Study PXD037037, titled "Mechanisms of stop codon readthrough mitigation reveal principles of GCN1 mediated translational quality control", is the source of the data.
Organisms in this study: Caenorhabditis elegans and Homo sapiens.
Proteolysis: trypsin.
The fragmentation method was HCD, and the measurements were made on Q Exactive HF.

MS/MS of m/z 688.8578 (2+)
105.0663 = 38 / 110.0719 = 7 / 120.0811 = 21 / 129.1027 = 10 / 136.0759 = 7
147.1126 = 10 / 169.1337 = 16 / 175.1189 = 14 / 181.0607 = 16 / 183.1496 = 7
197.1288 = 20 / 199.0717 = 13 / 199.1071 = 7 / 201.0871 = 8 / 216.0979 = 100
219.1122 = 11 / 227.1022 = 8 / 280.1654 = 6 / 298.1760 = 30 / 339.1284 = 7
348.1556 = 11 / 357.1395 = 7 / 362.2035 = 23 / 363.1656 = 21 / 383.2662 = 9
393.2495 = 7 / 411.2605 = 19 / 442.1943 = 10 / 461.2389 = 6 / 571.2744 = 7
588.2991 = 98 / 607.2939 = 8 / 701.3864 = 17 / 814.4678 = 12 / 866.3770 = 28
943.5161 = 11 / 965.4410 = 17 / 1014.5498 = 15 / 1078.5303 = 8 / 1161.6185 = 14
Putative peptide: SQFAELLPESQK, probability 99%
PTMs: none; Calculated mass: 1375.6983 Da; Error: +2.0 ppm; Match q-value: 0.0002; Source protein: Lipoprotein (C01G6.3, Q17572)
Ions assigned:
immonium F: 120.0811
y1-H2O: 129.1027
y1: 147.1126
b2-NH3: 199.0717
internal PE-CO: 199.1071
internal AE: 201.0871
b2: 216.0979
internal FA: 219.1122
internal PE: 227.1022
internal FAE: 348.1556
y3: 362.2035
b3: 363.1656
internal PESQ: 442.1943
internal FAEL: 461.2389
y5-NH3: 571.2744
y5: 588.2991
y6: 701.3864
y7: 814.4678
y8: 943.5161
y9: 1014.5498
y10: 1161.6185